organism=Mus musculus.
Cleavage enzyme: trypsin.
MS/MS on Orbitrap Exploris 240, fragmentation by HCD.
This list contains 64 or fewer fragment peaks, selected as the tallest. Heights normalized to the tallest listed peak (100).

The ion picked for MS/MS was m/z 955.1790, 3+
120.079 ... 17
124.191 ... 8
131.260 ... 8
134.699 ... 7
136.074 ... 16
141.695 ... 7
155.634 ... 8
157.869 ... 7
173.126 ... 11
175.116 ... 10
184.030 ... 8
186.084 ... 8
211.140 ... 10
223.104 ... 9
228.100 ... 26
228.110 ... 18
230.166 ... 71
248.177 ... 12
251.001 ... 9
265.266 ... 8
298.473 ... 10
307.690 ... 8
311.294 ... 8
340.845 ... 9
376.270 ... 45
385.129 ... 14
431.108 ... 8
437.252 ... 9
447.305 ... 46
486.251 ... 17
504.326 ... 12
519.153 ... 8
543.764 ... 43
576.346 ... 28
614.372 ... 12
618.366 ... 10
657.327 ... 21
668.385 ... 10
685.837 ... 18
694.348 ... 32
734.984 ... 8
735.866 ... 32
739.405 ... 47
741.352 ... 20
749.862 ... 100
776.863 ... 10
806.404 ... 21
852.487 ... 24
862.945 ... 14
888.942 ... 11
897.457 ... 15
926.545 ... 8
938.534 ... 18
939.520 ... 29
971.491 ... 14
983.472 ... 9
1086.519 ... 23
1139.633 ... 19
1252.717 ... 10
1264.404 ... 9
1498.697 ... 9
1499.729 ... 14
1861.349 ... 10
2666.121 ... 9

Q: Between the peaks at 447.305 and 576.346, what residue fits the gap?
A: With a residue mass of 129.043, glutamate (E) matches the gap of 129.041.

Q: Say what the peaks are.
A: b11++ 749.862, whole tag 230.166, y4 739.405, y2 447.305, y1 376.270, b7++ 543.764, y6 939.520, y3 576.346, y5 852.487, b7 1086.519, b12++ 806.404, b9++ 657.327, b11-NH3++ 741.352, y8 1139.633, b10++ 685.837, b6++ 486.251, Imm-Y 136.074, b14-H2O++ 897.457, b6 971.491, b13++ 862.945, b3 614.372, y9 1252.717, b3++ 307.690, internal GQ 186.084

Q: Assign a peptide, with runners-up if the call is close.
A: (tmt)-LRDQNDDLNGQILSLSLYEAK(tmt)
Probability correct: 99%
Competing matches: -

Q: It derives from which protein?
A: Rab11 family-interacting protein 4 (Rab11fip4, Q8BQP8), residues 554 to 574.